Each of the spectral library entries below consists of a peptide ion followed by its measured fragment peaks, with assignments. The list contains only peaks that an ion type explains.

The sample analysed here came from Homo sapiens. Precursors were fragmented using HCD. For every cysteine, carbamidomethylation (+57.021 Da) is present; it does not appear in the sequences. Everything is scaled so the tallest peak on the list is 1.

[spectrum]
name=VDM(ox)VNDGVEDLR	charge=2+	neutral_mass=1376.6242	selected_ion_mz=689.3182
#M/Z	I(rel)	Ion
102.055	0.08	imm(E)
175.119	0.34	y1
187.107	0.38	a2
215.102	0.22	b2
263.069	0.37	DM(ox) internal
288.202	1.00	y2
298.141	0.11	b3-CH4SO
344.128	0.06	b3-H2O
362.137	0.64	b3
403.229	0.14	y3
532.271	0.20	y4
803.389	0.30	y7
900.408	0.13	y8-NH3
917.429	0.83	y8
1016.499	0.37	y9
1099.533	0.07	y10-CH4SO
Reliability: 0.99